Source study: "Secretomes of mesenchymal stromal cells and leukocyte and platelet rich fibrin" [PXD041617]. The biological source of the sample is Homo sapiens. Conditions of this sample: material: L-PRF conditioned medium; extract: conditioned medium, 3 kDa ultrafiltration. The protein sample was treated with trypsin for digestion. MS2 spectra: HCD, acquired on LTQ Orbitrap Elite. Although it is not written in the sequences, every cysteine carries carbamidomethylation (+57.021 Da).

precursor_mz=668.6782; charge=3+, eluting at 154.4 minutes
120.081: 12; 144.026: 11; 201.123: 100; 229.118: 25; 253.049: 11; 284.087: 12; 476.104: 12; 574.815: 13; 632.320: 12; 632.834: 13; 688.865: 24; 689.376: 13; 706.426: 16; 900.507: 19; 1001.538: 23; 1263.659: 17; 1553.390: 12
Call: DLGQDVIDFTGHALALYR, strong
Intensity explained: 76%
Bond coverage: 7 of 17
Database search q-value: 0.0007
Precursor neutral mass: 2003.013 Da
Termini: one end was not made by the enzyme
Interpreted peaks: 120.081 immonium F, 201.123 a2, 229.118 b2, 574.815 y10^2+, 632.320 y11^2+, 688.865 y12^2+, 706.426 y6, 900.507 y8, 1001.538 y9, 1263.659 y11